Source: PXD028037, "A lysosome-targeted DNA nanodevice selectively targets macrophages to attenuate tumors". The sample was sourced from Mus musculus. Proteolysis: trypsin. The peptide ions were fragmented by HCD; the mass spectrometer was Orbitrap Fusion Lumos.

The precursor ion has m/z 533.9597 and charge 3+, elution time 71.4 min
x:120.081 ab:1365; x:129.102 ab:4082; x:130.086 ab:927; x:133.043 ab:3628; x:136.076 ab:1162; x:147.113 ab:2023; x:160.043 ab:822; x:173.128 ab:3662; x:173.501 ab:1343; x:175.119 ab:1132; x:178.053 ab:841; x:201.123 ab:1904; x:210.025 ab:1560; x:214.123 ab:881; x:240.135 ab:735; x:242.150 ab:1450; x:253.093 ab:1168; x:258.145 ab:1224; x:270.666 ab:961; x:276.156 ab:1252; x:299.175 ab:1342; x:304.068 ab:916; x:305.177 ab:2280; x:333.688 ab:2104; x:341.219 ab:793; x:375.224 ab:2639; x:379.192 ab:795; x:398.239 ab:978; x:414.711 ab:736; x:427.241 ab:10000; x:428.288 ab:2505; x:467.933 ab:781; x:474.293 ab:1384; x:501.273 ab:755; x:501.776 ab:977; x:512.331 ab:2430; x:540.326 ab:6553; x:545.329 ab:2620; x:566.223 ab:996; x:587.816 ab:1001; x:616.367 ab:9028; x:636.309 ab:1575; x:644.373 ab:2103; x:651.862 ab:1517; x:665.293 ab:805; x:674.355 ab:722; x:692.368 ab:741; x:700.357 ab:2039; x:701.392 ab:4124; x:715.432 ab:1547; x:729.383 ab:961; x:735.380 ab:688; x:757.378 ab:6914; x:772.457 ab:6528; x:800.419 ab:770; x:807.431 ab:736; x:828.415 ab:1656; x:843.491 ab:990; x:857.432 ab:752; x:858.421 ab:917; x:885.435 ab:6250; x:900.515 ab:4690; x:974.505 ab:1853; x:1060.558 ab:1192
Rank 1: RAAQLC[+57.0215]GAGVAAVVEK
Confidence in the match: near certain
Next best: nothing close
Molecular formula: C67H118N22O21S
Explained intensity: 64%
Bonds covered: 12 of 15
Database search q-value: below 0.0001
From protein: Hexokinase-3 (Hk3, Q3TRM8)
Organism: Mus musculus
Assignments: y1-H2O 129.10; y1-NH3 130.09; imm(C(cam)) 133.04; y1 147.11; b4++ 214.12; internal QL 242.15; y2-H2O 258.15; b5++ 270.67; y2 276.16; internal VAAV 341.22; y3 375.22; b7++ 379.19; b8++ 414.71; b4 427.24; y4 474.29; a5 512.33; b5 540.33; y5 545.33; y6 616.37; b6 700.36; y7 715.43; a7 729.38; b7 757.38; y8 772.46; a8 800.42; b8 828.42; y9 843.49; b9 885.44; y10 900.52